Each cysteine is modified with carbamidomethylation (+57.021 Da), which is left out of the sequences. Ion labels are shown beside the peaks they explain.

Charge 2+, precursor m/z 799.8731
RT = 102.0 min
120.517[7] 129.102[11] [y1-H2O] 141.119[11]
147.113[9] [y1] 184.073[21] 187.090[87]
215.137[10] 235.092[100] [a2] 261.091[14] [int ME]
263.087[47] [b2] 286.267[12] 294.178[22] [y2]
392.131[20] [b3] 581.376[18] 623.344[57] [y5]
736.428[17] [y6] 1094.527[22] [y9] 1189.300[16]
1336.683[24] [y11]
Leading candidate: MMELDDQLSEIFK, 99%
Theoretical neutral mass: 1597.7368 Da
Matched intensity: 65%
Source protein: rDNA transcriptional regulator POL5 (POL5, P39985)
Location: 806-818
Organism: Saccharomyces cerevisiae
Measured neutral mass: 1597.732 Da
Stretches of unproven order: D5-Q7, S9-I11

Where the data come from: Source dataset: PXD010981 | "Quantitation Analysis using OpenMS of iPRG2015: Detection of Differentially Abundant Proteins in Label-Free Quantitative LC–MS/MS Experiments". The sample was obtained from Saccharomyces cerevisiae. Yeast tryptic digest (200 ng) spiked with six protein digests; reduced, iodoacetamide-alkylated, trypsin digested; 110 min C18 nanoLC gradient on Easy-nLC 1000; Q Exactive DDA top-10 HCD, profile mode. Sample conditions: strain: S288c (ATCC 204508); material: tryptic digest of whole cells with spiked-in protein digests; spike-in mixture: sample 1. enzyme=trypsin. Instrument = Q Exactive; fragmentation = HCD.